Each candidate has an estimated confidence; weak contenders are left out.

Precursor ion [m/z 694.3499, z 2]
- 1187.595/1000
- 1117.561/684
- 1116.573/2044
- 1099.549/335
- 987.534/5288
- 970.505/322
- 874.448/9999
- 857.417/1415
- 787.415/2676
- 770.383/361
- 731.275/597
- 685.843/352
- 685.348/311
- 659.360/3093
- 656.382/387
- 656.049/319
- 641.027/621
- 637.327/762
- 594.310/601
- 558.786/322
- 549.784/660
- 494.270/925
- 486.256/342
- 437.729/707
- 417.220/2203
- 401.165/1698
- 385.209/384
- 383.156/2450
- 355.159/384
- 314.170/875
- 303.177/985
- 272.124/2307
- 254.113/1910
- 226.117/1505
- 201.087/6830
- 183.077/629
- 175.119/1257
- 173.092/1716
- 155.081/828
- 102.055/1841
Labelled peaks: y1 at 175.119, y2 at 303.177, y3 at 417.220, y4 at 659.360, y5 at 787.415, y6 at 874.448, y6++ at 437.729, y7 at 987.534, y7++ at 494.270, y8 at 1116.573, y8++ at 558.786, y9++ at 594.310, b2 at 201.087, b3 at 272.124, b4 at 401.165, y5-NH3 at 770.383, y6-NH3 at 857.417, y7-NH3 at 970.505, y8-NH3 at 1099.549, y8-H2O++ at 549.784, b2-H2O at 183.077, b3-H2O at 254.113, b4-H2O at 383.156, a1 at 102.055, a2 at 173.092, p-H2O++ at 685.348, p-NH3++ at 685.843, int(AEL) at 314.170, int(AAEL) at 385.209
Sequences that fit:
#1 EAAELSQK(+114.04)NQR | very strong, 99%
Precursor mass error: +0.1 ppm
Explained intensity: 88%
Cleavages seen: 9 of 10
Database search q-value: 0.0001
Protein match: Arf-GAP with Rho-GAP domain, ANK repeat and PH domain-containing protein 3 (Arap3, Q8R5G7)
Species: Mus musculus
Order not fixed by the main ion series: E1-A2

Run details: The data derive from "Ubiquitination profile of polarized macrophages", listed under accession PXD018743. The sample originates from Mus musculus. Sample details: material: macrophages; treatment: vehicle (PBS); extract: K-ε-GG ubiquitin remnant peptide enrichment. Peptides were generated by digestion with trypsin. Spectra from Q Exactive, fragmentation method HCD.